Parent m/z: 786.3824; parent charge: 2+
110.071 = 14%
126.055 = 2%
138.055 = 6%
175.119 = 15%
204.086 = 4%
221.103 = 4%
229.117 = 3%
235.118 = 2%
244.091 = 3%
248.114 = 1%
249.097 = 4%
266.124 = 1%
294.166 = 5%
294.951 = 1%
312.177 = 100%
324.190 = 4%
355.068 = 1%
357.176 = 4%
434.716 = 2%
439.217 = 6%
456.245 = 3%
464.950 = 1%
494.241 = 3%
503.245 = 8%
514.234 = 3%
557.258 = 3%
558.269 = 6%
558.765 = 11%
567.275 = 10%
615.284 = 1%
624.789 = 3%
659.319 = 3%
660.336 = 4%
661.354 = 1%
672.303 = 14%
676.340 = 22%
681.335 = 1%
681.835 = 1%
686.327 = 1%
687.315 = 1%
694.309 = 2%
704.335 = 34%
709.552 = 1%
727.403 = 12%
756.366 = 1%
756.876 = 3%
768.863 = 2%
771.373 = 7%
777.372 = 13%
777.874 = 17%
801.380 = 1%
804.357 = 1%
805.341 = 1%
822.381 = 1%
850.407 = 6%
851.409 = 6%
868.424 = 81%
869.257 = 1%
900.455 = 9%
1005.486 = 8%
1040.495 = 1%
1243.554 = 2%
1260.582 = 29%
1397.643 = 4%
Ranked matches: {"(pyro)-QVLDQHPVGTSDHR": "firm"}
Backbone bonds with an ion: 11 of 13
Protein's organism: Homo sapiens
Ions assigned:
y2 312.177
y8 868.424
b6 704.335
b12 1260.582
a6 676.340
precursor-NH3++ 777.874
y1 175.119
imm H 110.071
y6 672.303
precursor-H2O++ 777.372
y10-NH3++ 558.765
b5 567.275
b8 900.455
y9 1005.486
y9++ 503.245
y7 771.373
b4 439.217
y8-H2O 13C 851.409
y8-H2O 850.407
y10-H2O++ 558.269
y2-H2O 294.166
b3 324.190
b13 1397.643
internal-LDQ 357.176
internal-PVGTSD 557.258
internal-LD 229.117
y11++ 624.789
internal-VLDQ 456.245
internal-DQ 244.091
y9-H2O++ 494.241
y4 514.234
b12-NH3 1243.554
y8++ 434.716
internal-HP 235.118
internal-QH 266.124
b6-H2O 686.327
b6-NH3 687.315
y12++ 13C 681.835
y12++ 681.335
y5 615.284
b7 801.380

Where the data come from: This sample is of Homo sapiens origin. Fragmentation mode: HCD.